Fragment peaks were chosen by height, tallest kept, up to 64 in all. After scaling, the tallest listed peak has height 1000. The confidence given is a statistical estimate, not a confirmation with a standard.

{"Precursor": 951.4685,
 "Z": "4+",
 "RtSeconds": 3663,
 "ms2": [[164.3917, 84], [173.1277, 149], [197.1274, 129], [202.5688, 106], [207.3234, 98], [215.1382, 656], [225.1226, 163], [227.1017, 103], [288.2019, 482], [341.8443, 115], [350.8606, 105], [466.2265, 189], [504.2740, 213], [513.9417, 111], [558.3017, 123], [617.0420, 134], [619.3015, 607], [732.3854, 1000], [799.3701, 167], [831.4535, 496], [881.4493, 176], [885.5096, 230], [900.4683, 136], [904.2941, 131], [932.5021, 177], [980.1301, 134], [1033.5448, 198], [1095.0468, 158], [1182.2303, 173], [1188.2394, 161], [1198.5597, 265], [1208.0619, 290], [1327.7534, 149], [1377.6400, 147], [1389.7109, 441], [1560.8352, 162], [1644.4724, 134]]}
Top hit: ELGTTIFHPVGTC[Carbamidomethyl]AMGAFDTHGLPTSATTVLDTDLR (confidence 60%)
Ions assigned:
197.1274 internal PV
215.1382 a2
225.1226 b2-H2O
288.2019 y2
504.2740 y4
619.3015 y5
732.3854 y6
799.3701 b15-H2O(2+)
831.4535 y7
881.4493 b8-H2O
932.5021 y8
1033.5448 y9
1198.5597 b23-H2O(2+)
1389.7109 y13

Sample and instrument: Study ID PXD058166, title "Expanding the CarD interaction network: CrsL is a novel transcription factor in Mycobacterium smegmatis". The sample derives from Mycolicibacterium smegmatis. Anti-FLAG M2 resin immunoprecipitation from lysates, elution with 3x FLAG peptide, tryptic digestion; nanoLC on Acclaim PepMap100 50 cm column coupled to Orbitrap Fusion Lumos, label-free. The proteins underwent trypsin digestion. Fragmentation: HCD; instrument: Orbitrap Fusion Lumos.